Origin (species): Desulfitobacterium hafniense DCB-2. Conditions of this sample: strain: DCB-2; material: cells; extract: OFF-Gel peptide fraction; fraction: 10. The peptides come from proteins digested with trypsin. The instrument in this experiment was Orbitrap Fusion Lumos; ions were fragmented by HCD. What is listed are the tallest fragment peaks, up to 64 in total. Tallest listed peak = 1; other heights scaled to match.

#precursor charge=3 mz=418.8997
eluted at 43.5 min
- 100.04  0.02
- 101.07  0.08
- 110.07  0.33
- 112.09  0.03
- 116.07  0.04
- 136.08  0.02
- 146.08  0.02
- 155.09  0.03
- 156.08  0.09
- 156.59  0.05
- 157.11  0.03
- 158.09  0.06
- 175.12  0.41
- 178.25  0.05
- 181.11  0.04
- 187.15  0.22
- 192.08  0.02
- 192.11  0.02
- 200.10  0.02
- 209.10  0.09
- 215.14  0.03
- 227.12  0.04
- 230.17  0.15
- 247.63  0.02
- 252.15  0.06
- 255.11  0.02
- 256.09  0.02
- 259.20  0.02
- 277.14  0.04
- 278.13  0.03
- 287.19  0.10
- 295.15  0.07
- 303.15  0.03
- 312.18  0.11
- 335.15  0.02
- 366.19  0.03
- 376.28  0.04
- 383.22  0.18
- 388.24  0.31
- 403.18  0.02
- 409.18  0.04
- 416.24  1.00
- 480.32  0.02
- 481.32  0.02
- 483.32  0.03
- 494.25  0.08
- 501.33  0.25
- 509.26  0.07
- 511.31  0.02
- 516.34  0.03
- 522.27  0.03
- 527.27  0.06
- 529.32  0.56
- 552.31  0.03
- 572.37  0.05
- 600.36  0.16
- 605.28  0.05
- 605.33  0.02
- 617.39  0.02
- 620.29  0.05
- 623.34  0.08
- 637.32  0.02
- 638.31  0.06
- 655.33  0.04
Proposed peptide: unknown